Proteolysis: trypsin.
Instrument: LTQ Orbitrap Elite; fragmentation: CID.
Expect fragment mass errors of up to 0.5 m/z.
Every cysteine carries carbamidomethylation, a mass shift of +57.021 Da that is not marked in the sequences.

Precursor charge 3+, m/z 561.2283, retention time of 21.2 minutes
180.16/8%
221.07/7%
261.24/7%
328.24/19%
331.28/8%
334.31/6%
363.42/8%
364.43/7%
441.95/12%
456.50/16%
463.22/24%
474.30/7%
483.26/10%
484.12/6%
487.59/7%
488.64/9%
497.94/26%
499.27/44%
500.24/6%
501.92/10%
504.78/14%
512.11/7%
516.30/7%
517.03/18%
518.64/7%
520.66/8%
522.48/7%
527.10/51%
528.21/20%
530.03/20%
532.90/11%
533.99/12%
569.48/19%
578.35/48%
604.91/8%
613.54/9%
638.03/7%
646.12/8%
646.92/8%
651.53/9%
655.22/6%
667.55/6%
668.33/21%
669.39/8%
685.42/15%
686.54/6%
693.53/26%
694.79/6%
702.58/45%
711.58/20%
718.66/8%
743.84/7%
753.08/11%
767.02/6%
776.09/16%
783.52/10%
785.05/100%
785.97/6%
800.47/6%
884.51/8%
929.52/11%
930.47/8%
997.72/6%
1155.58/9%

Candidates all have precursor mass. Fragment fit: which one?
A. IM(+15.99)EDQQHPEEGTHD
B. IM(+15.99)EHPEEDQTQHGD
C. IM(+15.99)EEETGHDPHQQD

IM(+15.99)EHPEEDQTQHGD, candidate B. Looking at matched b and y ions, we get 6 for A, 18 for B and 8 for C.

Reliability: 0.99
Matched peaks: 261.24 is b2, 328.24 is y3, 441.95 is b7 2+, 456.50 is y4 or y8-H2O 2+, 499.27 is b8 2+, 527.10 is b4, 528.21 is b4 M+1, 530.03 is y9 2+, 569.48 is y10-H2O 2+, 578.35 is y10 2+, 604.91 is b10-H2O 2+, 638.03 is y11-H2O 2+, 646.92 is y11 2+, 668.33 is y6-NH3, 669.39 is y6-NH3 M+1, 685.42 is y6, 686.54 is y6 M+1, 702.58 is y12-H2O 2+, 711.58 is y12 2+, 776.09 is y13-H2O 2+, 785.05 is y13 2+, 800.47 is y7, 929.52 is y8, 930.47 is y8 M+1, 1155.58 is y10